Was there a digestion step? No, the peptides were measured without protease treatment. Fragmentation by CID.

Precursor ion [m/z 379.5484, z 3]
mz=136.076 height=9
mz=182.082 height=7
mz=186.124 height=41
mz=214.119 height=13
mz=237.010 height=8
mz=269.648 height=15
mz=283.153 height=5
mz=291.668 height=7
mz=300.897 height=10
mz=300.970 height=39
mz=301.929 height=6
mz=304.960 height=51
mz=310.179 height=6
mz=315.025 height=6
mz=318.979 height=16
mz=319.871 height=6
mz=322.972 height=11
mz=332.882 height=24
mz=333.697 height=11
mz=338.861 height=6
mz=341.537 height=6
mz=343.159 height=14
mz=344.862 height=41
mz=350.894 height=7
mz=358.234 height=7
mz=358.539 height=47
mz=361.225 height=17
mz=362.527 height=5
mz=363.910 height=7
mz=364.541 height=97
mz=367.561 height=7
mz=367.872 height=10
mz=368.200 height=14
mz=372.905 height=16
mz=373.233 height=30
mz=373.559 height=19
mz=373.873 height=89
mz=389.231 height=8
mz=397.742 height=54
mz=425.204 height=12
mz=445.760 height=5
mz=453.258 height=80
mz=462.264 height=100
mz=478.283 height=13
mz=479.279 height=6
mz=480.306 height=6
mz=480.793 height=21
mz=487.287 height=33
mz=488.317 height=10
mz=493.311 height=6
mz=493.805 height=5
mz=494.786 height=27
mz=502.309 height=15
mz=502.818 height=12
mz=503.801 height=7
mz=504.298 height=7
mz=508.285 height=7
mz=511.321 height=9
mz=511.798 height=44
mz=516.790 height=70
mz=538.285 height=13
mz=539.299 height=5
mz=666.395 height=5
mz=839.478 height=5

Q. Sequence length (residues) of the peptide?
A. Residues: 9.

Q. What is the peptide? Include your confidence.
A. NVEKKIDKY (confident, 99%)

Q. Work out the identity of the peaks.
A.
  136.076 Y immonium
  182.082 y1+
  186.124 a2+
  214.119 b2+
  269.648 y4++
  291.668 b5-NH3++
  310.179 y2+
  333.697 y5++
  341.537 y8+++
  343.159 b3+
  373.873 prec-NH3+++
  389.231 y6-NH3++
  397.742 y6++
  425.204 y3+
  453.258 y7-H2O++
  462.264 y7++
  478.283 b8++
  511.798 y8++
  538.285 y4+